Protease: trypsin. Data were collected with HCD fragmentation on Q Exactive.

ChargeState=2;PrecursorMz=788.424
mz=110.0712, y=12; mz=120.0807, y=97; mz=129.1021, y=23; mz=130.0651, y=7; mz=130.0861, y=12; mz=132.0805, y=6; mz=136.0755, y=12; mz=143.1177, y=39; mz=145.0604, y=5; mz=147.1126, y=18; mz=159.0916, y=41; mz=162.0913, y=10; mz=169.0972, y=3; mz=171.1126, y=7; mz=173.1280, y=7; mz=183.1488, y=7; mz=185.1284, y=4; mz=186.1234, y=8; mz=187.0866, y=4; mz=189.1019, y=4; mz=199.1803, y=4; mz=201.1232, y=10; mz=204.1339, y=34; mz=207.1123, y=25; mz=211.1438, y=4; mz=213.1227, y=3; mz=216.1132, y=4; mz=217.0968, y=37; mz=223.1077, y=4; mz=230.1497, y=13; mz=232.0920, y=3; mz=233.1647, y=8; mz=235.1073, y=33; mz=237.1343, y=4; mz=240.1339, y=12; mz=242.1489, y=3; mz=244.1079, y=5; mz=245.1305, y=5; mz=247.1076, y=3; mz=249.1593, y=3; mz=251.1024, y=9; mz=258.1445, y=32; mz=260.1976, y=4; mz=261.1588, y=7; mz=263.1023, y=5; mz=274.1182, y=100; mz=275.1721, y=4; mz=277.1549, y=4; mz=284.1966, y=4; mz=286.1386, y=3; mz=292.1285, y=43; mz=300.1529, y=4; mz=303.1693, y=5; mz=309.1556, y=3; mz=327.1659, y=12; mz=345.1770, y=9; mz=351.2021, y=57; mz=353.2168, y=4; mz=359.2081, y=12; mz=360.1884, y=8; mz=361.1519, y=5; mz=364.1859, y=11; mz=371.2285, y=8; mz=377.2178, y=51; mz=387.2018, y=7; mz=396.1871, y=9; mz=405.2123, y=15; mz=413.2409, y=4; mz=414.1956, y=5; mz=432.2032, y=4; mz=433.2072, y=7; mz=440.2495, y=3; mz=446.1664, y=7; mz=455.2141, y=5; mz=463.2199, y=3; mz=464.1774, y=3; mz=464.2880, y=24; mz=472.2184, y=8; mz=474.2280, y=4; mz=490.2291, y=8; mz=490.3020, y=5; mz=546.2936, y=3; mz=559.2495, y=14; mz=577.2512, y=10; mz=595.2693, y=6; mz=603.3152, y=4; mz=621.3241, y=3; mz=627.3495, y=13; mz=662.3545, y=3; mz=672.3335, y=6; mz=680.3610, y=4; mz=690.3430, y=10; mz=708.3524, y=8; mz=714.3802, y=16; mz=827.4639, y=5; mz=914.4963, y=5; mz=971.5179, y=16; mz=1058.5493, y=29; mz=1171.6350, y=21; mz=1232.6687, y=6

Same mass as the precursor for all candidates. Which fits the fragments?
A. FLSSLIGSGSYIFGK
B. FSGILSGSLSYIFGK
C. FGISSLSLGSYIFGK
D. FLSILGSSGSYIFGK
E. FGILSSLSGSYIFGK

Candidate B: FSGILSGSLSYIFGK.

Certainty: 0.99
Labelled peaks:
- Imm-F, 120.0807
- y1-H2O, 129.1021
- y1-NH3, 130.0861
- Imm-Y, 136.0755
- internal GI-CO, 143.1177
- internal SG, 145.0604
- y1, 147.1126
- internal GI, 171.1126
- internal LS-CO, 173.1280
- y2-H2O, 186.1234
- internal LS, 201.1232
- y2, 204.1339
- a2, 207.1123
- b2-H2O, 217.0968
- internal SY-CO, 223.1077
- internal SGS, 232.0920
- internal IF-CO, 233.1647
- b2, 235.1073
- internal SGI-H2O, 240.1339
- internal YI-CO, 249.1593
- internal SY, 251.1024
- internal SGI, 258.1445
- internal IF, 261.1588
- b3-H2O, 274.1182
- internal YI, 277.1549
- internal GIL, 284.1966
- b3, 292.1285
- internal LSGS, 345.1770
- y3, 351.2021
- internal LSY, 364.1859
- internal SGIL, 371.2285
- a4, 377.2178
- b4-H2O, 387.2018
- b4, 405.2123
- y4, 464.2880
- y5, 627.3495
- b7, 662.3545
- y6, 714.3802
- y7, 827.4639
- y8, 914.4963
- y9, 971.5179
- y10, 1058.5493
- y11, 1171.6350